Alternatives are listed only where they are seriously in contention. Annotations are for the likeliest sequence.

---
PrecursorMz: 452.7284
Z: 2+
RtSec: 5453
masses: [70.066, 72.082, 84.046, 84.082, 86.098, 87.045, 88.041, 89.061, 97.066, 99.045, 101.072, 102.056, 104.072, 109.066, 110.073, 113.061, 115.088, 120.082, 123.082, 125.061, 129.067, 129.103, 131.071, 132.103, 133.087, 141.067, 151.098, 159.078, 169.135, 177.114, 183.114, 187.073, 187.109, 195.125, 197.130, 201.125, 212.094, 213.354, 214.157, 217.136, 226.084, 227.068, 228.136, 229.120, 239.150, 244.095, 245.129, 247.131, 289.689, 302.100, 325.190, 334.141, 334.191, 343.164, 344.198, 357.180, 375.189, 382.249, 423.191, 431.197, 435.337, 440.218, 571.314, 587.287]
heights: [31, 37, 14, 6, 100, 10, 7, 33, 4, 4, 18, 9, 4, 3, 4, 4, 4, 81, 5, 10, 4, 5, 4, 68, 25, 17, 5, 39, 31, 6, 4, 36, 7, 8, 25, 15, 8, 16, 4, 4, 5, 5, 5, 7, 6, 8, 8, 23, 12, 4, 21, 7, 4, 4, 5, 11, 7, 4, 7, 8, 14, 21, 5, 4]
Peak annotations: Imm-L/I at 86.098; Imm-F at 120.082; y1 at 132.103; a2 at 159.078; Imm-V at 72.082; b2 at 187.073; internal PV-CO at 169.135; Imm-P at 70.066; internal PV at 197.130; y2 at 247.131; internal PVQ at 325.190; internal PVQD at 440.218; Imm-Q at 101.072; Imm-E-H2O at 84.046; y3-H2O at 357.180; Imm-E at 102.056; b4 at 431.197; internal FP at 245.129; internal QD at 244.095; b3 at 334.141; Imm-D at 88.041; y2-H2O at 229.120; y3 at 375.189; y5 at 571.314; internal FPV at 344.198; internal VQ at 228.136; internal VQD at 343.164; internal FP-CO at 217.136
Sequence: GEFPVQDL (confident, 99%)
Molecular formula: C41H61N9O14
Calculated monoisotopic mass: 903.4338 Da
Error: +9.3 ppm
Bonds covered: 6 of 7
Protein: MAP kinase-activating death domain protein (MADD, Q8WXG6)
Species: Homo sapiens
Precursor neutral mass: 903.442 Da
Order not shown by the fragments: G1-E2

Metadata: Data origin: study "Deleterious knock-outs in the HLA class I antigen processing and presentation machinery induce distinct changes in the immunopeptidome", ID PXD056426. Sampled organism(s): Homo sapiens. Recorded for this sample: strain: HAP1; material: cultured cells; extract: HLA class I immunopeptides (W6/32 immunoprecipitation). The spectra come from peptides that were not subjected to protease digestion. Fragment spectra were generated by HCD and measured on Q Exactive HF.